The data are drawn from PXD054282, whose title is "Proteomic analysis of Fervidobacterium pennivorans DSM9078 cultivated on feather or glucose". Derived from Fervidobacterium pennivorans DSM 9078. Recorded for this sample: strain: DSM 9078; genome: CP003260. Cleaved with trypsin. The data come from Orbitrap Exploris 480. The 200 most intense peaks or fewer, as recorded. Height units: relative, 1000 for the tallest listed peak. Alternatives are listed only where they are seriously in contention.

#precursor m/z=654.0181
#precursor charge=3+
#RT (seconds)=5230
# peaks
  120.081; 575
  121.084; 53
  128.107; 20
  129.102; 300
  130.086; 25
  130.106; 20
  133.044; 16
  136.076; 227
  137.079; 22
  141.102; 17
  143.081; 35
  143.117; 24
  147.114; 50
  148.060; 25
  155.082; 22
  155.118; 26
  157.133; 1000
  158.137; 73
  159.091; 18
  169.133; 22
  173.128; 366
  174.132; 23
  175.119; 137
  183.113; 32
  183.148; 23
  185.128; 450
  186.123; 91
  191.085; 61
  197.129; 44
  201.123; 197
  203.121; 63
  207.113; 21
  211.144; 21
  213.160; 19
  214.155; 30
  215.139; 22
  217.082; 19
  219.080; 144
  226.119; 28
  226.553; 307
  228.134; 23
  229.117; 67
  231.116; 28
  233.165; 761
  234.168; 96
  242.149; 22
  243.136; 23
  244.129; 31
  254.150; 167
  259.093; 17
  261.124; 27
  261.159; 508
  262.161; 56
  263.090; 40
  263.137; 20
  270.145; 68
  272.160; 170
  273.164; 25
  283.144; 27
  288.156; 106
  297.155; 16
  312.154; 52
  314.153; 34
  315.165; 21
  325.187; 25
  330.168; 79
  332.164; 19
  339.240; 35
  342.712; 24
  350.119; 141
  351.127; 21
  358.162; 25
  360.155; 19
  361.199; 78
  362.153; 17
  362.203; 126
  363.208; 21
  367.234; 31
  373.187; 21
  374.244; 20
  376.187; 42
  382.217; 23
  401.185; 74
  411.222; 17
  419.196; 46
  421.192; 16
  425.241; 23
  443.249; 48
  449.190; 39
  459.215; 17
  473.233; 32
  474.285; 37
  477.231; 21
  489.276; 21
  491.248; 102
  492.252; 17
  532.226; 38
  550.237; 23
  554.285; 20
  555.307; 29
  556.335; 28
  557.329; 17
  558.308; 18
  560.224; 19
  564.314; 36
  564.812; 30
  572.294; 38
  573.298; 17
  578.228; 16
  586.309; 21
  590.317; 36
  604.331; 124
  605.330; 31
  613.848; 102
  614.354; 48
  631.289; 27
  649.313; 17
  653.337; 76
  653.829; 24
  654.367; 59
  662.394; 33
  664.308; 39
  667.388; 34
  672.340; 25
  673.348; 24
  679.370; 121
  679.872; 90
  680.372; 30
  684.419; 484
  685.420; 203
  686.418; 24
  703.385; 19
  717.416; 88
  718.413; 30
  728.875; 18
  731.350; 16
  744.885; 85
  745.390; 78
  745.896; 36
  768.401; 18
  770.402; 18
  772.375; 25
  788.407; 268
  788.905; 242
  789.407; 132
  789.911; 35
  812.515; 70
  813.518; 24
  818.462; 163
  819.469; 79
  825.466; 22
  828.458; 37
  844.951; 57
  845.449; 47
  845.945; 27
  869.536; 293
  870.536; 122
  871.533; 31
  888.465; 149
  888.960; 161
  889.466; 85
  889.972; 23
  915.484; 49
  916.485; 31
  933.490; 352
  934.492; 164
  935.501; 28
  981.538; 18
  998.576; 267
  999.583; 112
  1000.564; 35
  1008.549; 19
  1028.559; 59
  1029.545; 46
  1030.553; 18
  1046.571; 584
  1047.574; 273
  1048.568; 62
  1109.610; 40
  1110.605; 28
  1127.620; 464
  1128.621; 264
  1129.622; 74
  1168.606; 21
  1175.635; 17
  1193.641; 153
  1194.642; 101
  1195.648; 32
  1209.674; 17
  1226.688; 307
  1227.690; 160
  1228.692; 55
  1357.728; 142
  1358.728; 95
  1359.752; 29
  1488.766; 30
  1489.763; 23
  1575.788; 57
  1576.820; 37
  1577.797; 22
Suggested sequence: ALSISMMVEEGKPIIWR - 99%
PTMs: none; Intensity explained: 54%; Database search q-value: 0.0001; Species: Fervidobacterium pennivorans; Measured neutral mass: 1959.032 Da; Residues the ladder does not order: A1-L2, P13-I14
Marked peaks: 157.133: a2, 684.419: y5, 1127.620: y9, 185.128: b2, 173.128: int(LS-28), 1226.688: y10, 869.536: y7, 788.407: y13(2+), 998.576: y8, 1128.621: y9 iso1, 788.905: y13(2+) iso1, 685.420: y5 iso1, 201.123: int(LS), 272.160: b3, 254.150: b3-18, 888.960: y15(2+) iso1, 1227.690: y10 iso1, 888.465: y15(2+), 219.080: int(SM), 1357.728: y11, 350.119: int(SMM), 175.119: y1, 789.407: y13(2+) iso2, 870.536: y7 iso1, 679.370: y11(2+), 999.583: y8 iso1, 288.156: int(SIS), 613.848: y10(2+), 1358.728: y11 iso1, 186.123: int(GK), 679.872: y11(2+) iso1, 744.885: y12(2+), 889.466: y15(2+) iso2, 361.199: y2, 745.390: y12(2+) iso1, 1129.622: y9 iso2, 158.137: a2 iso1, 812.515: y6, 270.145: int(SIS-18), 229.117: int(VE), 203.121: int(MV-28), 191.085: int(SM-28), 1575.788: y13, 844.951: y14(2+), 1228.692: y10 iso2, 614.354: y10(2+) iso1, 845.449: y14(2+) iso1, 419.196: int(SISM), 263.090: int(MM), 1109.610: y9-18, 449.190: int(SMMV), 474.285: y3, 745.896: y12(2+) iso2, 564.314: y9(2+), 339.240: int(KPI), 789.911: y13(2+) iso3, 667.388: y5-17, 314.153: int(ISM-18), 183.113: int(LS-18), 367.234: b4-18, 871.533: y7 iso2, 564.812: y9(2+) iso1, 680.372: y11(2+) iso2, 1488.766: y12, 555.307: y9-18(2+), 1110.605: y9-18 iso1, 231.116: int(MV), 845.945: y14(2+) iso2, 273.164: b3 iso1, 358.162: int(VEE), 342.712: y5(2+), 686.418: y5 iso2, 813.518: y6 iso1, 1489.763: y12 iso1, 183.148: int(PI-28), 889.972: y15(2+) iso3, 174.132: int(LS-28) iso1, 315.165: int(EGK), 211.144: int(PI), 360.155: int(MVE), 332.164: int(ISM), 159.091: imm W, 1209.674: y10-17, 259.093: int(EE), 297.155: int(EGK-18)
Another precursor seems to contribute: IFLDTLLETNK (2+, m/z 653.87): 147.114: y1, 261.159: b2, 362.203: y3, 374.244: b3, 491.248: y4, 590.317: b5, 604.331: y5, 717.416: y6, 818.462: y7, 933.490: y8, 1046.571: b9, 1193.641: y10